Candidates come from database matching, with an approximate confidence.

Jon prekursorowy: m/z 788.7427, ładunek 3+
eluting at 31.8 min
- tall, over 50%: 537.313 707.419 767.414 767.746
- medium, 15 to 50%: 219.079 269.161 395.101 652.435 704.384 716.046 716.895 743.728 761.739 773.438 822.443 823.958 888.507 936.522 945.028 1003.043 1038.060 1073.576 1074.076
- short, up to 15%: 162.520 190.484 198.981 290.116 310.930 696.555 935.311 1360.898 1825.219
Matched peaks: 537.31 (y5) | 269.16 (y5 2+) | 707.42 (y7 +GI) | 822.44 (y8 +D) | 716.90 (y13 2+) | 773.44 (y14 2+ +I) | 823.96 (y15 2+ +T) | 945.03 (y17 2+ +NK) | 1038.06 (y19 2+ +AD) | 1073.58 (y20 2+ +A) | 219.08 (b2 +AM[Oxidation]) | 290.12 (b3 +A) | 936.52 (y17-NH3 2+) | 767.41 (p-CH4SO 3+) | 767.75 (p-CH4SO 3+ isotope) | 1074.08 (y20 2+ isotope)
Leading candidate: AM[Oxidation]AADNKTIGRFHLDGIPPAPR - 90%
Molecular formula: C103H166N32O30S | Error: -4.5 ppm | Intensity explained: 68% | Species: Flavobacterium johnsoniae

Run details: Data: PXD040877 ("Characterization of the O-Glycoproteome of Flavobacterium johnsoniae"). Source organism: Flavobacterium johnsoniae UW101. Experimental condition: strain: UW101; extract: SDS-PAGE gel bands, trypsin digest. Proteolytic enzyme: trypsin. Analysis was carried out on Orbitrap Fusion Lumos.